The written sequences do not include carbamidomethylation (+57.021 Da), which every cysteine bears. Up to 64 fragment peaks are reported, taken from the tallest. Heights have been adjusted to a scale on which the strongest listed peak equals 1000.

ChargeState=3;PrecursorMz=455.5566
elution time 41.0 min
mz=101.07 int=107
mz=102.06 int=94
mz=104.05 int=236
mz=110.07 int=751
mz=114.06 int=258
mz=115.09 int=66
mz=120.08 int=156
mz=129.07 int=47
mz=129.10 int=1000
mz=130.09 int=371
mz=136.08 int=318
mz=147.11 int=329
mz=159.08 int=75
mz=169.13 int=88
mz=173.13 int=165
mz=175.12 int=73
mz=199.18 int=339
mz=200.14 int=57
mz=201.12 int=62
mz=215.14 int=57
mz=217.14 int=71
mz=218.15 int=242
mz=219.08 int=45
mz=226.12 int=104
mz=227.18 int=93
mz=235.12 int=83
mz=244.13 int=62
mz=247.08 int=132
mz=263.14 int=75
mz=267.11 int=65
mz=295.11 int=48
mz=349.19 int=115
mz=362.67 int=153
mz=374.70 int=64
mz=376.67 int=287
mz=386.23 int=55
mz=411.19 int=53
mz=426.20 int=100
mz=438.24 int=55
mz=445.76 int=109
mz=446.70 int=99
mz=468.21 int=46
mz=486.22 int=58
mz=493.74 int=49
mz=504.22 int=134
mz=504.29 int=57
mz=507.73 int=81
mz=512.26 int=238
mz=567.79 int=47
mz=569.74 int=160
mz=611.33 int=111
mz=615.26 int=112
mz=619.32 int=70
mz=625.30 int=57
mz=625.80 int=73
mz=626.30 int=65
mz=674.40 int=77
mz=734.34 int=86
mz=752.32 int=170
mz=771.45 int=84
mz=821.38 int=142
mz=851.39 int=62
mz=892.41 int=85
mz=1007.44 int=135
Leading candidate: LLMDASDDNKSR (confidence 99%)
Share of listed intensity explained: 20%
Bonds covered: 8 of 11
Taxon: Nematostella vectensis
Residues whose order the peaks leave open: N9-S11
Peak assignments: 104.05 is imm(M), 175.12 is y1, 199.18 is a2, 227.18 is b2, 411.19 is y7²⁺, 446.70 is y8²⁺, 504.22 is y9²⁺, 504.29 is y4, 569.74 is y10²⁺, 619.32 is y5, 734.34 is y6, 821.38 is y7, 892.41 is y8, 1007.44 is y9

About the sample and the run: Sampled organism(s): Nematostella vectensis. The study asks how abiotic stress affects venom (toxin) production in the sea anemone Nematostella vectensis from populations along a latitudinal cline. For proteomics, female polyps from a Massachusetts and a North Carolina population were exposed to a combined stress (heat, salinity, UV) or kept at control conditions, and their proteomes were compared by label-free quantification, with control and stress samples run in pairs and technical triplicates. Enzyme used for proteolysis: trypsin. Spectra were acquired by HCD fragmentation; the instrument was Q Exactive.